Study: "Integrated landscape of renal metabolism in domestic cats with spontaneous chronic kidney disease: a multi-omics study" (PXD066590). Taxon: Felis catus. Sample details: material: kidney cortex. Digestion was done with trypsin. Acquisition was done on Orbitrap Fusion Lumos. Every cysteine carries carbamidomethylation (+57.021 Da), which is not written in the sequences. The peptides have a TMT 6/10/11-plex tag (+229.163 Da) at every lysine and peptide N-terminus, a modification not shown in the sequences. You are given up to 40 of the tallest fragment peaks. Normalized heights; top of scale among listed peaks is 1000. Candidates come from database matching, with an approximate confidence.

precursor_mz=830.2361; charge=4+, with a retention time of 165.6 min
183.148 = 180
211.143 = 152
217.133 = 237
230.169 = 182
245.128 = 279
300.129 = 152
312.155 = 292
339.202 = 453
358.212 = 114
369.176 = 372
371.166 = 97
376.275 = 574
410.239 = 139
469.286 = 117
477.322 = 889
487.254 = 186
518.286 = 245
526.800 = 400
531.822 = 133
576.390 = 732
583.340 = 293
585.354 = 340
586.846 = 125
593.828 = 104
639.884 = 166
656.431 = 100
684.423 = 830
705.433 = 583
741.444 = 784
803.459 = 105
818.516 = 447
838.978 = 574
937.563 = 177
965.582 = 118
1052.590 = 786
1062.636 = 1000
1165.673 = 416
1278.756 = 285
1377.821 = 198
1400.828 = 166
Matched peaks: 1062.636 -> y7; 477.322 -> y2; 684.423 -> b5; 1052.590 -> b9; 741.444 -> b6; 576.390 -> y3; 705.433 -> y4; 376.275 -> y1; 339.202 -> internal-PLQ; 818.516 -> y5; 1165.673 -> b10; 369.176 -> internal-GPVD; 585.354 -> b4; 312.155 -> internal-PVD; 1278.756 -> b11; 245.128 -> internal-PF; 217.133 -> internal-PF-CO; 1377.821 -> b12; 487.254 -> internal-PFLE; 230.169 -> tag ion; 183.148 -> internal-PL-CO; 937.563 -> b8; 1400.828 -> y10; 211.143 -> internal-PL; 300.129 -> internal-NNA; 410.239 -> internal-APLQ; 531.822 -> y7^2+; 586.846 -> y8-H2O^2+; 965.582 -> y6; 358.212 -> internal-PFL; 656.431 -> a5; 371.166 -> internal-NNAA
Peptide call: ALGNVGPVDLLVNNAAVAPLQPFLEVTK
Probability correct: 99%
Also possible: none found
Chemical formula: C147[13C]8H255N35[15N]2O42
Calculated monoisotopic mass: 3316.9164 Da
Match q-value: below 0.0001
Neutral mass: 3316.915 Da
Residues whose order the peaks leave open: A1-N4, P7-V8, N13-A18, P19-Q21